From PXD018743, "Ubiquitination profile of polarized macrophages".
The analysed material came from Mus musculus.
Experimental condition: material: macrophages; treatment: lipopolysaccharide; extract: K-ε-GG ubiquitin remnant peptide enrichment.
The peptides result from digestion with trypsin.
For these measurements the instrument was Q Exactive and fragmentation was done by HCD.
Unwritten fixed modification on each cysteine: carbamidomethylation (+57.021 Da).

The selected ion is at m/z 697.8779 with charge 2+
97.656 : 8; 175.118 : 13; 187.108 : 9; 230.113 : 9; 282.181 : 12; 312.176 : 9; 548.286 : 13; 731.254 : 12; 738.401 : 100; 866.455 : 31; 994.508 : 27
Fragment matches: [(175.118, "y1 +R"), (312.176, "y2 +H"), (738.401, "y5 +PSK[GG]"), (866.455, "y6 +Q"), (994.508, "y7 +Q"), (548.286, "y8^2+ +T"), (187.108, "b2 +VS"), (282.181, "b3-H2O"), (230.113, "internal-TQ")]
Match: VSITQQPSK[GG]HR - confident, 99%
Modifications: a diglycine remnant of ubiquitin on K9 | Molecular formula: C58H99N21O19 | Backbone bonds with an ion: 7 of 10 | Taxon: Mus musculus | Residues the ladder does not order: V1-S2, P7-K9